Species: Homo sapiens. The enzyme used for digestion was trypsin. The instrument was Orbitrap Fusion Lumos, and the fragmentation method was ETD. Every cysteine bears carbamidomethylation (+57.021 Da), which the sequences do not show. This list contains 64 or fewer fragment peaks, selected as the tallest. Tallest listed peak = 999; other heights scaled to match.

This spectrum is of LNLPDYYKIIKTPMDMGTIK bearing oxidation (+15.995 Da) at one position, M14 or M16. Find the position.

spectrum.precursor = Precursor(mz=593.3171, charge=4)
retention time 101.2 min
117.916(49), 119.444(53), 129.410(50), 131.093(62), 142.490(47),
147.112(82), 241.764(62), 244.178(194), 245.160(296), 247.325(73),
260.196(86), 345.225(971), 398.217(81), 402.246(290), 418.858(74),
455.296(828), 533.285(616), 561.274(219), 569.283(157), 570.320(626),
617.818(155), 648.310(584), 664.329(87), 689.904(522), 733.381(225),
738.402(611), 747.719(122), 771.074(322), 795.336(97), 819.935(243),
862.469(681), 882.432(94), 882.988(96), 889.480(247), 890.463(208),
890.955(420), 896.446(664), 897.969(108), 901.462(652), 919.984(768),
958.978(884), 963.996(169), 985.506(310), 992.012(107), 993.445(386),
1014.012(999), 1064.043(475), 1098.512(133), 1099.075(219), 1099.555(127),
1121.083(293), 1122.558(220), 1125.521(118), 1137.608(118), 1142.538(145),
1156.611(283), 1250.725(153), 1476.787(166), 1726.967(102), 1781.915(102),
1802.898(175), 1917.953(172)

Placement on M14 fits z5 at 533.285, c14^2 at 862.469 and c15^2 at 919.984; placement on M16 does not. The modification resides on M14; written in full, LNLPDYYKIIKTPM[+15.9949]DMGTIK.

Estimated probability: 99%
Identified fragments: y1 147.112; y2 260.196; y6 664.329; z1 131.093; z2 244.178; z3 345.225; z4 402.246; z5 533.285; z6 648.310; z7 795.336; z9 993.445; z10^2 561.274; z11^2 617.818; z13^2 738.402; z14^2 819.935; z15^2 901.462; z16^2 958.978; z18^2 1064.043; c2 245.160; c4 455.296; c5 570.320; c6 733.381; c7 896.446; c9 1137.608; c10 1250.725; c11^2 689.904; c14^2 862.469; c15^2 919.984; c16^2 985.506; c17^2 1014.012; c19^2 1121.083; c19^3 747.719; z16+H 1917.953